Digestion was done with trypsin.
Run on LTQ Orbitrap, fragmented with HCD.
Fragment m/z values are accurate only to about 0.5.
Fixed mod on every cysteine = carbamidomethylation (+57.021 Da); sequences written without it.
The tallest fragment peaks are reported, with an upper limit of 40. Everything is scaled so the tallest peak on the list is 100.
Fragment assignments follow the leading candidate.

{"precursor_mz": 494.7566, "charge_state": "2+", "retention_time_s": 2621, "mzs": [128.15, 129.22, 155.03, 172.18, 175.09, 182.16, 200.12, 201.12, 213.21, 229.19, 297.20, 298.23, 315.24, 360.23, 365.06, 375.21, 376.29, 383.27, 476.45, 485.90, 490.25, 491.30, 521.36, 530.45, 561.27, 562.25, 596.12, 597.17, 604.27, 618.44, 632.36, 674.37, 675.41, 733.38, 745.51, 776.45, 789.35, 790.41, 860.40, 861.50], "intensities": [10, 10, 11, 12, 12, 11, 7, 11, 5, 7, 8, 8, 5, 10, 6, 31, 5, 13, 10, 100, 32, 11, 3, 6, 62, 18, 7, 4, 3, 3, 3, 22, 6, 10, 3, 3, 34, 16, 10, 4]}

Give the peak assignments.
{"y1": 175.09, "y3": 375.21, "y4": 490.25, "y5": 561.27, "y6": 674.37, "y7": 789.35, "y8": 860.40, "b2": 200.12, "b3": 315.24, "b2-H2O": 182.16, "b3-H2O": 297.20, "b3-NH3": 298.23, "b6-H2O": 596.12, "a2": 172.18, "p-H2O^2": 485.90, "y3 13C": 376.29, "y4 13C": 491.30, "y5 13C": 562.25, "y6 13C": 675.41, "y7 13C": 790.41, "y8 13C": 861.50}

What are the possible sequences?
QADLADSLR
Est. probability: 99%
Next best: n/a

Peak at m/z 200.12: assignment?
m/z 200.12 is identified as b2, representing the first 2 residues (QA), charge 1+.

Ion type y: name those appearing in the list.
y1, y3, y4, y5, y6, y7 and y8.

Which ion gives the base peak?
The signal at m/z 485.90 corresponds to p-H2O^2, namely the whole peptide after loss of water.

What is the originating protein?
Transformation/transcription domain-associated protein (trrap, A0A0R4ITC5), residues 1799 to 1807.